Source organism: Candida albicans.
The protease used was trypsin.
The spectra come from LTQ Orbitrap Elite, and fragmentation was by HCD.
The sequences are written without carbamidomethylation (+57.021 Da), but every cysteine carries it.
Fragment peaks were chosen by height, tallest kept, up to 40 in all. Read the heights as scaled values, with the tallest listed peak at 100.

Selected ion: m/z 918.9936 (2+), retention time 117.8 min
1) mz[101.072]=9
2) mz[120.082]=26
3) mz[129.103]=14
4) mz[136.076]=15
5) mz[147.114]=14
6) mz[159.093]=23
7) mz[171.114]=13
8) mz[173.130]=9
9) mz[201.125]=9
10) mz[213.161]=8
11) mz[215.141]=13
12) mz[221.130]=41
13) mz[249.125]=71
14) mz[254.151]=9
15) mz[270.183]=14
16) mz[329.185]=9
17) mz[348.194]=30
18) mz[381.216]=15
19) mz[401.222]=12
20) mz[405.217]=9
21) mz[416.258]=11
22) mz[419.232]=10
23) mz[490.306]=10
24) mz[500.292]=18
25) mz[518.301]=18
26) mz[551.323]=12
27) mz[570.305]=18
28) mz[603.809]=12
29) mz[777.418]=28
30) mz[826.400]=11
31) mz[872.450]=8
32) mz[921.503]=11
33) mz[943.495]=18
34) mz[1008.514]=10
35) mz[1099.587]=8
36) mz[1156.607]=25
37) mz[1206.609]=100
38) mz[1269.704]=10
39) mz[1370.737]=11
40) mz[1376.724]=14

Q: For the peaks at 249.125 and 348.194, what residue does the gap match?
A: The separation is 99.069, consistent with valine (V) at residue mass 99.068.

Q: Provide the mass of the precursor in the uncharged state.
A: In daltons, 1835.973, from (m/z − 1.00728) × 2.

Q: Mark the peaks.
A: 147.114 y1; 381.216 y3; 551.323 y5; 777.418 y7; 1008.514 y10; 1206.609 y12; 603.809 y12²⁺; 1376.724 y14; 249.125 b2; 348.194 b3; 518.301 b5; 129.103 y1-H2O; 201.125 y2-NH3; 500.292 b5-H2O; 221.130 a2; 490.306 a5; 171.114 LG internal; 213.161 VL internal; 270.183 VLG internal; 405.217 GIYA internal; 120.082 immonium F; 136.076 immonium Y

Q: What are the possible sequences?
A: TFVLGLPTGSSPEGIYAK
Assignment confidence: 99%

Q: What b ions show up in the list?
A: b2, b3 and b5.